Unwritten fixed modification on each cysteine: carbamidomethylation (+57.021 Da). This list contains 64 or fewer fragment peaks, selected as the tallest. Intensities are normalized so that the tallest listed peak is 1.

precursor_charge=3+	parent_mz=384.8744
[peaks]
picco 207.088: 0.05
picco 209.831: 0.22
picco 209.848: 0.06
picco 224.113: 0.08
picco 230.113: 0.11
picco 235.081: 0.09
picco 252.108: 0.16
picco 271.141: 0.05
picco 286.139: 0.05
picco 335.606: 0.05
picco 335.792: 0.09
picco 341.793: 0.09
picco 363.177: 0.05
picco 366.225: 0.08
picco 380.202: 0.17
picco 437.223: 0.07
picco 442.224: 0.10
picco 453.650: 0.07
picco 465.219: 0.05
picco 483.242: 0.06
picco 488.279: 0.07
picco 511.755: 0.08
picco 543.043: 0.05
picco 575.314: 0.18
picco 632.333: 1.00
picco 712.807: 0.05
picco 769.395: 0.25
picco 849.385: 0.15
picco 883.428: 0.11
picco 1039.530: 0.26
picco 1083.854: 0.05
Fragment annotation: 224.113 -> internal NH-28 | 252.108 -> internal NH | 271.141 -> internal GVN | 442.224 -> y8^2 | 483.242 -> y9-17^2 | 488.279 -> y4 | 511.755 -> y10-17^2 | 575.314 -> y5 | 632.333 -> y6 | 769.395 -> y7 | 883.428 -> y8 | 1039.530 -> y10
Proposed sequence: IGVNHGSLAER - 0.99
Modifications: none
Calculated monoisotopic mass: 1151.6047 Da
Precursor error: -2.9 ppm
Explained intensity: 60%
Backbone bonds with an ion: 6 of 10
Neutral mass: 1151.601 Da

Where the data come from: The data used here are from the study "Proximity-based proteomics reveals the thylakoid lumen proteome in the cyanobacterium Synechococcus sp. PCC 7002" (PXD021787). The study covers Synechococcus sp. and Picosynechococcus sp. PCC 7002. Conditions of this sample: strain: PCC 7002; material: cells; medium: A+ medium, 37 °C, continuous light; treatment: biotin-phenol 2.5 mM 30 min then H2O2 10 mM 1 min (APEX2 labelling); extract: streptavidin enrichment of biotinylated proteins, on-bead trypsin digest. The proteins underwent trypsin digestion. Instrument = Q Exactive HF-X. The software merged each recognised isotope cluster into one peak at charge 1.